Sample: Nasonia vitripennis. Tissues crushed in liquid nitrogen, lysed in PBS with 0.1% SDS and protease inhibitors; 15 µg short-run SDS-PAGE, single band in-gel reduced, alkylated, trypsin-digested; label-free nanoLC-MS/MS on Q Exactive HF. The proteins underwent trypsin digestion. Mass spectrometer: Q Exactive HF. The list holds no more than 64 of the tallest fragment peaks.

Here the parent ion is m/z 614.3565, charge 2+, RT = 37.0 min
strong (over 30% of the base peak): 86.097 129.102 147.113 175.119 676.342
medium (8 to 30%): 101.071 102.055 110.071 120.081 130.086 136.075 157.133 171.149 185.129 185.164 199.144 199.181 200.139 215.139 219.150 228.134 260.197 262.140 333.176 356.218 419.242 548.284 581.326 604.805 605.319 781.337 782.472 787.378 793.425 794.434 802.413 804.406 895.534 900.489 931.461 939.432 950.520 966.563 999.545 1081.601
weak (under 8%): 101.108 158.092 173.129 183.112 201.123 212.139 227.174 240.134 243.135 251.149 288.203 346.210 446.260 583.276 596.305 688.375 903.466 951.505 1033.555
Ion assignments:
147.113  y1 +K
262.140  y2 +D
333.176  y3 +A
446.260  y4 +I
895.534  b8
966.563  b9 +A
1081.601  b10 +D
130.086  y1-17
129.102  a2
356.218  internal-LEI
86.097  imm. L/I
101.071  imm. Q
101.108  imm. K
102.055  imm. E
Best hit: GVVQRLEIADK
Chance of being right: 99%
Modifications: none
Backbone bonds with an ion: 4 of 10
Protein match: Annexin (100113566, A0A7M7ITC4)
Location: 53-63
Organism: Nasonia vitripennis
Observed mass: 1226.698 Da
Looks chimeric with: IIQHC(cam)GTEVQQEMLR [z=3] - y1 175.119, b2 227.174, y2 288.203, y3 419.242, y4 548.284, y5 676.342, y6 804.406, y7 903.466, b8 939.432